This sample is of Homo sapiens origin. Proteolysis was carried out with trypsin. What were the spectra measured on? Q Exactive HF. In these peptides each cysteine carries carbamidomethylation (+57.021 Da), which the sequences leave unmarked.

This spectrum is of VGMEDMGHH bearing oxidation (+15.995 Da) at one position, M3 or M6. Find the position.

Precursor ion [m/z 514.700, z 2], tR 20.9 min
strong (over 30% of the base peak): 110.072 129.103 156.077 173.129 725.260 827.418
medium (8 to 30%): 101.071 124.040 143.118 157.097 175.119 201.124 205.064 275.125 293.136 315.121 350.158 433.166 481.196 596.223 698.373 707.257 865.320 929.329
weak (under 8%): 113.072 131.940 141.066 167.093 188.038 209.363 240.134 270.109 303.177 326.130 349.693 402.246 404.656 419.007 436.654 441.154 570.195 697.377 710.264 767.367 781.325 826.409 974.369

Localization to M3 is in line with y(4) at 481.196, y(5) at 596.223 and y(6) at 725.260; localization to M6 is not. M3 is the modified position, so the peptide reads VGM[Oxidation]EDMGHH.

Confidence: high, 99%
What each peak is:
110.072  imm H
129.103  a(2)
156.077  y(1)
157.097  b(2)
205.064  internal GM[Oxidation]
240.134  b(3)-CH4SO
275.125  y(2)-H2O
293.136  y(2)
326.130  internal MGH
350.158  y(3)
404.656  y(7)-CH4SO²⁺
436.654  y(7)²⁺
441.154  internal DMGH
481.196  y(4)
596.223  y(5)
707.257  y(6)-H2O
725.260  y(6)
865.320  y(8)-CH4SO
929.329  y(8)